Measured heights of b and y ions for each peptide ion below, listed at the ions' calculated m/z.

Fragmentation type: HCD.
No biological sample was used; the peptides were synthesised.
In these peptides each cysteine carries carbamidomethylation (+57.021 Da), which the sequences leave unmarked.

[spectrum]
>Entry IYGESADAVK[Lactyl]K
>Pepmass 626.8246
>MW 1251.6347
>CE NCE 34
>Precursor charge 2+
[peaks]
• 147.113,395 y1
• 277.155,249 b2
• 334.176,220 b3
• 347.229,620 y2
• 446.297,202 y3
• 517.334,246 y4
• 570.283,72 y10++
• 632.361,136 y5
• 703.398,142 y6
• 790.430,366 y7
• 919.473,88 y8
• 976.495,999 y9
• 1139.558,379 y10

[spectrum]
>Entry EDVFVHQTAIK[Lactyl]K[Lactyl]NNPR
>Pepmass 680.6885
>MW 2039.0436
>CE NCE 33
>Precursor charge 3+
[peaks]
• 175.119,292 y1
• 245.077,249 b2
• 272.172,380 y2
• 344.145,48 b3
• 350.690,56 y5++
• 386.215,174 y3
• 450.749,156 y6++
• 491.214,24 b4
• 500.258,593 y4
• 507.291,51 y7++
• 700.374,999 y5
• 727.341,62 b6
• 900.490,923 y6
• 956.447,23 b8
• 1013.574,249 y7
• 1084.611,101 y8
• 1140.568,72 b10
• 1185.659,131 y9
• 1340.684,38 b11

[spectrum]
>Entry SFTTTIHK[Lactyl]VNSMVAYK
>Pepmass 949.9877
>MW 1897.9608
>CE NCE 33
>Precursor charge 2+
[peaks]
• 147.113,718 y1
• 235.108,422 b2
• 310.176,999 y2
• 336.155,286 b3
• 381.213,910 y3
• 480.282,270 y4
• 538.251,117 b5
• 601.314,85 b10++
• 611.322,62 y5
• 624.824,246 y10++
• 644.830,377 b11++
• 698.354,122 y6
• 731.890,70 y12++
• 782.414,98 y13++
• 788.394,346 b7
• 812.397,310 y7
• 832.937,70 y14++
• 911.466,501 y8
• 988.510,532 b8
• 1087.578,440 b9
• 1111.582,473 y9
• 1201.621,196 b10
• 1248.641,895 y10
• 1288.653,275 b11
• 1361.725,178 y11
• 1419.694,228 b12
• 1462.772,89 y12
• 1518.762,245 b13
• 1563.820,98 y13
• 1589.799,210 b14

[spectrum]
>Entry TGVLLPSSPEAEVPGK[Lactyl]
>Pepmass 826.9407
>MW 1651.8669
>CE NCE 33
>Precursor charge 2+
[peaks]
• 159.076,97 b2
• 219.134,99 y1
• 258.145,155 b3
• 371.229,401 b4
• 373.208,999 y3
• 472.277,153 y4
• 581.366,104 b6
• 668.398,803 b7
• 755.430,132 b8
• 985.484,262 y9

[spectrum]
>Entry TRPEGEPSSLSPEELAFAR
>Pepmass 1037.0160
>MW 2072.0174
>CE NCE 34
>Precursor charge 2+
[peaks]
• 175.119,999 y1
• 258.156,436 b2
• 484.251,578 b4
• 577.346,318 y5
• 670.315,596 b6
• 706.388,220 y6
• 908.442,188 y17++
• 932.484,383 y8
• 1019.516,167 y9
• 1141.548,145 b11
• 1367.644,240 b13
• 1403.717,959 y13
• 1496.686,269 b14
• 1589.781,263 y15
• 1815.876,351 y17

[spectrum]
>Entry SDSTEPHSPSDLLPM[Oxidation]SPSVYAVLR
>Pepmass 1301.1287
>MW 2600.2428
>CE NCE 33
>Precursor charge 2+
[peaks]
• 175.119,641 y1
• 288.203,248 y2
• 754.300,612 b7
• 841.332,754 b8
• 904.525,377 y8
• 991.557,190 y9
• 993.012,106 y18++
• 1041.538,325 y19++
• 1140.444,311 b11
• 1235.645,999 y11
• 1253.528,252 b12
• 1366.612,416 b13
• 1461.813,231 y13
• 1760.925,449 y16
• 1847.957,156 y17